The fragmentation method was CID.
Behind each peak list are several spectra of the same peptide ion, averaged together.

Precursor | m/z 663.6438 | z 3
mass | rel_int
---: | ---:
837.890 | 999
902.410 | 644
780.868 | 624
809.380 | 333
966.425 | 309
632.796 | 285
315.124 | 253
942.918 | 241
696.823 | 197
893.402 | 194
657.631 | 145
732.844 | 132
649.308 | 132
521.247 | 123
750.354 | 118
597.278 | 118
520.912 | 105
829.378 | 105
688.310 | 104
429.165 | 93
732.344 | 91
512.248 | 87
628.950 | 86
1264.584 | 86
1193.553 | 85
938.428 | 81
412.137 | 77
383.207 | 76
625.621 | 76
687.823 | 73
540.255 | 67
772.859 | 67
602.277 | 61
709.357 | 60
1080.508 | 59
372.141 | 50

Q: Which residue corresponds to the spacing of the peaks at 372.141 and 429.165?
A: The spacing comes out at 57.024. That corresponds to glycine (G), residue mass 57.021.

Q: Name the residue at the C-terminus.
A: That is arginine (R).

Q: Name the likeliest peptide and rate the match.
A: NAEGGPAQANISETHEAHR
Certainty: 0.99

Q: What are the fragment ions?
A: y16++ 837.890; y17++ 902.410; y14++ 780.868; y15++ 809.380; y8 966.425; y11++ 632.796; b3 315.124; y12++ 696.823; y17-H2O++ 893.402; p-H2O+++ 657.631; y13++ isotope 732.844; y5 649.308; y6 750.354; y16-NH3++ 829.378; y12-NH3++ 688.310; b5 429.165; y13++ 732.344; y4 512.248; y11 1264.584; y10 1193.553; b5-NH3 412.137; y3 383.207; y18+++ 625.621; y12-H2O++ 687.823; y9++ 540.255; b4 372.141